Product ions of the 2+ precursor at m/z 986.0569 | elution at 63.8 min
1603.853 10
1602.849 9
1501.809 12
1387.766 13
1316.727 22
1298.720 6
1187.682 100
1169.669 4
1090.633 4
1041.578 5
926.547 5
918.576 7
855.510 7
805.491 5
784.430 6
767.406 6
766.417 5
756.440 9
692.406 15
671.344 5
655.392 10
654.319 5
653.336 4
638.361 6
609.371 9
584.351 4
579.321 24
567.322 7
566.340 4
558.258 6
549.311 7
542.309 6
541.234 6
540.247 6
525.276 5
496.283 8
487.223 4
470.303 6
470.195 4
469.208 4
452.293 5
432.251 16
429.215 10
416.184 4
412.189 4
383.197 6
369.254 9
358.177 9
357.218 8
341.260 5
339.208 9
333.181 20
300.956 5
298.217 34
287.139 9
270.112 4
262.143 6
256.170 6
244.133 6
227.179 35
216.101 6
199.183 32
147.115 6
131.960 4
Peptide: LIAATNAEPGDLLLFVADK [near certain, 99%]
PTMs: none | Molecular formula: C90H147N21O28 | Calculated mass: 1970.0724 Da | Mass error: +13.6 ppm | Matched intensity: 84% | Bonds covered: 16 of 18 | Protein match: Aspartate--tRNA ligase (aspS, A0A7Z8CXB2) | Residues: 380-398
Fragment assignments: 1187.682 [y11]; 227.179 [b2]; 298.217 [b3]; 199.183 [a2]; 579.321 [y5]; 1316.727 [y12]; 333.181 [y3]; 432.251 [y4]; 692.406 [y6]; 1387.766 [y13]; 1501.809 [y14]; 1603.853 [y15 isotope]; 655.392 [b7]; 756.440 [a8]; 369.254 [b4]; 609.371 [int PGDLLL]; 287.139 [int ATN]; 358.177 [int AATN]; 1602.849 [y15]; 496.283 [int PGDLL]; 357.218 [int IAAT]; 567.322 [b6-NH3]; 918.576 [y8]; 262.143 [y2]; 638.361 [b7-NH3]; 147.115 [y1]; 767.406 [b8-NH3]; 256.170 [int IAA]; 470.303 [b5]; 244.133 [y2-H2O]; 216.101 [int TN]; 1298.720 [y12-H2O]; 383.197 [int PGDL]; 784.430 [b8]; 341.260 [a4]; 766.417 [b8-H2O]; 805.491 [y7]; 452.293 [b5-H2O]; 584.351 [b6]; 412.189 [int NAEP]; 270.112 [int PGD]; 1090.633 [y10]; 416.184 [int TNAE]; 1169.669 [y11-H2O]; 566.340 [b6-H2O]

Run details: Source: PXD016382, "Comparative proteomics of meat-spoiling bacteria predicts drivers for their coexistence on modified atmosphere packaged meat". The enzyme used for digestion was trypsin. Data were collected with HCD fragmentation on Q Exactive HF-X.